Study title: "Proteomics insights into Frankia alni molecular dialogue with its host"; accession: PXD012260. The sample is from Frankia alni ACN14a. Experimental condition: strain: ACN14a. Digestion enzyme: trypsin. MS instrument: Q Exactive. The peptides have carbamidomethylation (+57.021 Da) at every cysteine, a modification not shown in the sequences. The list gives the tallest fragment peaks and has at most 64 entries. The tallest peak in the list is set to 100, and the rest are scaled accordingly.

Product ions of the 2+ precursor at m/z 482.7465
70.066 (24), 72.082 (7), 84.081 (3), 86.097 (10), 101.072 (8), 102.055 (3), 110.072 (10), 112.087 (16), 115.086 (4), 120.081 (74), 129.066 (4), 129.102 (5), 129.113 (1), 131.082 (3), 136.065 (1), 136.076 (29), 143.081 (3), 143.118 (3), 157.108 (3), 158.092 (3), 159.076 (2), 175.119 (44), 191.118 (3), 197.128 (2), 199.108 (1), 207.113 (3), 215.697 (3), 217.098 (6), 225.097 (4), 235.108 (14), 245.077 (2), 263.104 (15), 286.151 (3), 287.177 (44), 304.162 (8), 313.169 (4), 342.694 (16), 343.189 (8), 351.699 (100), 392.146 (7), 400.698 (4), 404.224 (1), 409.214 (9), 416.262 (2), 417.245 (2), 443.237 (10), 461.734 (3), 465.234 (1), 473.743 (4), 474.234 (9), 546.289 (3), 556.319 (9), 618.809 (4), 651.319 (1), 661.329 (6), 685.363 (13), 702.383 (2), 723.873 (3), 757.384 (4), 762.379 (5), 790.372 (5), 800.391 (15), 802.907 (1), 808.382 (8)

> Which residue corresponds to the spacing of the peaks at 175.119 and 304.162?
The difference is 129.043, which corresponds to glutamate (E), residue mass 129.043.

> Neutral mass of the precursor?
M = (m/z − 1.00728) × 2 = 963.478 Da.

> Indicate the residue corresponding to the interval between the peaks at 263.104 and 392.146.
Peak-to-peak difference 129.042; matches glutamate (E), residue mass 129.043.

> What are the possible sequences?
#1 FDELRER (confidence 99%)

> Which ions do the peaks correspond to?
imm. L/I = 86.097; imm. E = 102.055; imm. R-NH3 = 112.087; imm. F = 120.081; imm. R = 129.113; y1-H2O = 157.108; y1-NH3 = 158.092; y1 = 175.119; a2 = 235.108; internal-DE = 245.077; b2 = 263.104; y2-H2O = 286.151; y4²⁺ = 287.177; y2 = 304.162; y5-H2O²⁺ = 342.694; y5-NH3²⁺ = 343.189; y5²⁺ = 351.699; b3 = 392.146; y6-NH3²⁺ = 400.698; y6²⁺ = 409.214; y3-NH3 = 443.237; precursor-H2O²⁺ = 473.743; precursor-NH3²⁺ = 474.234; y4-NH3 = 556.319; b5 = 661.329; y5-NH3 = 685.363; y5 = 702.383; a6 = 762.379; b6 = 790.372; y6-NH3 = 800.391